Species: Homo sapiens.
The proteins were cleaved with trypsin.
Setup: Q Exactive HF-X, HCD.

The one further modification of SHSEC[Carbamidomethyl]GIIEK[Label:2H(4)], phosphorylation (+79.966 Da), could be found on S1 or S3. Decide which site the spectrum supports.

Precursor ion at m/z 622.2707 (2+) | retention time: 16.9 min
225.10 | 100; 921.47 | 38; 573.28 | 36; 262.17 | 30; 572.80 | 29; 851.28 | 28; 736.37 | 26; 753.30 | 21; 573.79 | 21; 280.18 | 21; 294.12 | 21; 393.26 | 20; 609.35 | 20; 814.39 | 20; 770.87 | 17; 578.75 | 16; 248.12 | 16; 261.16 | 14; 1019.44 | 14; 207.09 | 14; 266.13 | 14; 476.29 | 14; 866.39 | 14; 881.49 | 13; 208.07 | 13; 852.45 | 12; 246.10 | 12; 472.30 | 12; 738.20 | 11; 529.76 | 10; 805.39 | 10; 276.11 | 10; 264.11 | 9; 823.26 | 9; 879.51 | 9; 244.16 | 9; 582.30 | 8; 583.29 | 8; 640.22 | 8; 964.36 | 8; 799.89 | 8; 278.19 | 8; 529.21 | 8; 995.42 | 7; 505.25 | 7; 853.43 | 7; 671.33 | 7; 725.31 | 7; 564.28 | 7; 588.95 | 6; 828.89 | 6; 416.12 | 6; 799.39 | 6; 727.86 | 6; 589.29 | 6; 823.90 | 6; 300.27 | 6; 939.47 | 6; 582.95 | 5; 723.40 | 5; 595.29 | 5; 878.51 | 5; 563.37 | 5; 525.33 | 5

The site is S3, and the peptide is written SHS[Phospho]EC[Carbamidomethyl]GIIEK[Label:2H(4)]. For b2 at 225.10, y9++ at 578.75 and y8 at 1019.44, S3 gives a match and placement on S1 gives none.

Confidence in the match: secure
Peak assignments:
ion	m/z
y2	280.18
y3	393.26
y5	563.37
y6	723.40
y7	852.45
y8	1019.44
y9++	578.75
b2	225.10
b6	738.20
b7	851.28
b8	964.36
y2-H2O	262.17
y8-H3PO4	921.47
y9-H3PO4++	529.76
b2-H2O	207.09
b3-H3PO4	294.12
b6-H3PO4	640.22
b7-H3PO4	753.30
b8-H3PO4	866.39
b9-H3PO4	995.42
p-H3PO4++	573.28